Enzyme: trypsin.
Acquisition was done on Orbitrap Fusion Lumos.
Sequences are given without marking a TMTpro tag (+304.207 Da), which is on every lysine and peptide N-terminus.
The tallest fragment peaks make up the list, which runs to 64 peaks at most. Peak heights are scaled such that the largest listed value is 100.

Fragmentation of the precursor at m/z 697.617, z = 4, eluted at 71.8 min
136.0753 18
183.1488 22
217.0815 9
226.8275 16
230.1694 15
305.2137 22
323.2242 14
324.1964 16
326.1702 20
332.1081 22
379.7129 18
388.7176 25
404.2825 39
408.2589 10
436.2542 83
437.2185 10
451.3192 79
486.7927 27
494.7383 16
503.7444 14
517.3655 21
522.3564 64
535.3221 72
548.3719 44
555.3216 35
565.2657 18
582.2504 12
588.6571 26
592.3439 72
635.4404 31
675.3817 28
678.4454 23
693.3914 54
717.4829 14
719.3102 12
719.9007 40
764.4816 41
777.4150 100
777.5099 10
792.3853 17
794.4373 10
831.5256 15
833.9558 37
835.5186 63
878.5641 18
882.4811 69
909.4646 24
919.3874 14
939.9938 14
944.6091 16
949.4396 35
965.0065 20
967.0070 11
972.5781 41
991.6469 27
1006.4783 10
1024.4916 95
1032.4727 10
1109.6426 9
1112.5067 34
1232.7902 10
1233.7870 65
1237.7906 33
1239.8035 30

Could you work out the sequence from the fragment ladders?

Precursor record: m/z 697.617 | charge 4+ | neutral mass 2786.439 Da.

Here is the y series, read from the C-terminus and starting from water plus a proton (19.018):
y1 451.3192: +432.3014 = K(+304.21)
y2 522.3564: +71.0372 = A
y3 635.4404: +113.0840 = L/I
y4 764.4816: +129.0412 = E
y5 835.5186: +71.0370 = A
y6 972.5781: +137.0595 = H
y7 1109.6426: +137.0645 = H
From: last y ion; to: whole peptide (MH+); difference: 1677.80 = a stretch that the mass alone does not identify

b series, read from the N-terminus, beginning at a proton (1.007):
b1 436.2542: +435.2469 = M with the terminal +304.21
b2 535.3221: +99.0679 = V
b3 592.3439: +57.0218 = G
b4 693.3914: +101.0475 = T
b5 794.4373: +101.0459 = T
b6 909.4646: +115.0273 = D
b7 1024.4916: +115.0270 = D

The complement of y 1109.6426 lies 654.32 from b 1024.4916: a stretch that the mass alone does not identify

From these steps alone: MVGTTDD[gap 654.32]HHAELAK. Each L may be isoleucine.

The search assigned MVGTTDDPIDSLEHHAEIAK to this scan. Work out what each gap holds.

PIDSLE weighs 654.322, for the gap of 654.32.
Whole peptide: calculated 2786.441 Da, measured 2786.439.

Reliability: 0.99
Marked peaks: internal TD at 217.0815 | tag ion at 305.2137 | internal DPI at 326.1702 | internal TDD at 332.1081 | a(1) at 408.2589 | b(1) at 436.2542 | y(1) at 451.3192 | y(6)²⁺ at 486.7927 | y(2) at 522.3564 | b(2) at 535.3221 | y(7)²⁺ at 555.3216 | y(13)³⁺ at 588.6571 | b(3) at 592.3439 | y(3) at 635.4404 | b(4)-H2O at 675.3817 | b(4) at 693.3914 | y(10)²⁺ at 719.9007 | y(4) at 764.4816 | y(11)²⁺ at 777.4150 | b(5) at 794.4373 | y(12)²⁺ at 833.9558 | y(5) at 835.5186 | y(13)²⁺ at 882.4811 | b(6) at 909.4646 | y(14)²⁺ at 939.9938 | y(6) at 972.5781 | b(7)-H2O at 1006.4783 | b(7) at 1024.4916 | y(7) at 1109.6426
Probable second peptide in the scan: VLTVNIK/2 at m/z 697.96, with b(2) at 517.3655 | y(3) at 678.4454 | b(4) at 717.4829 | y(4) at 777.5099 | b(5) at 831.5256 | y(5) at 878.5641 | b(6) at 944.6091 | y(6) at 991.6469